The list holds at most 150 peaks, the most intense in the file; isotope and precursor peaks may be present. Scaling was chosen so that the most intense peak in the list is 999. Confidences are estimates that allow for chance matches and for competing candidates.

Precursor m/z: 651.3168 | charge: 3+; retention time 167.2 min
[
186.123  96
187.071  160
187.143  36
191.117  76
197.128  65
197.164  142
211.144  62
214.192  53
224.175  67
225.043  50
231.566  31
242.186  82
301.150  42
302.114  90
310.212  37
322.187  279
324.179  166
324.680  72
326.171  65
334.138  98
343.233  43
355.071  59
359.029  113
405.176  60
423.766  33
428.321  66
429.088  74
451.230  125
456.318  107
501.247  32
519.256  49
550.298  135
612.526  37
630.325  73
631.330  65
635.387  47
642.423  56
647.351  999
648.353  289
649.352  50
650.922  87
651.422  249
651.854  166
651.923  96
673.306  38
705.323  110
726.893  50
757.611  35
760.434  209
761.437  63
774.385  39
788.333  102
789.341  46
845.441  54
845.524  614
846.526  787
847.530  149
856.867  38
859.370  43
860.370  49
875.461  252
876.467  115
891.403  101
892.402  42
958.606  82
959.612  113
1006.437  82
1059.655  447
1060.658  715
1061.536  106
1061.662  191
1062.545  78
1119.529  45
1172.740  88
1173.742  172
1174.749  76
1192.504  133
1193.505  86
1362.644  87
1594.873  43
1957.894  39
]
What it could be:
  GEFAGKDWWDLPVEFR, high, 99%
Mods: none
Molecular formula: C93H126N22O25
Share of listed intensity explained: 39%
Bond coverage: 12 of 15
Protein's organism: Chlorobaculum tepidum
Order not fixed by the main ion series: G1-E2, G5-K6, F15-R16
Fragment ions:
187.071 → b2
301.150 → internal GKD
310.212 → internal LPV
322.187 → y2
324.179 → y5²⁺
324.680 → y5²⁺ isotope
326.171 → internal DLP
334.138 → b3
405.176 → b4
451.230 → y3
550.298 → y4
630.325 → y5-NH3
647.351 → y5
648.353 → y5 isotope
649.352 → y5 2nd isotope
705.323 → b7
760.434 → y6
761.437 → y6 isotope
774.385 → y12²⁺
875.461 → y7
876.467 → y7 isotope
891.403 → b8
892.402 → b8 isotope
1061.536 → y8
1062.545 → y8 isotope
1192.504 → b10
1193.505 → b10 isotope
1362.644 → y10

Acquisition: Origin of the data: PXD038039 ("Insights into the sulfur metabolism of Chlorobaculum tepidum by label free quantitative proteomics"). The material is from Chlorobaculum tepidum TLS. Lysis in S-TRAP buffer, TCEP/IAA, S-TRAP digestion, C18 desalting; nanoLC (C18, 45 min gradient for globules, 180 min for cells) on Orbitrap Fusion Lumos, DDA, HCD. Sample conditions: material: whole cell lysate; time: 40 hours post incubation. The digest was prepared with trypsin. The data were collected using HCD fragmentation.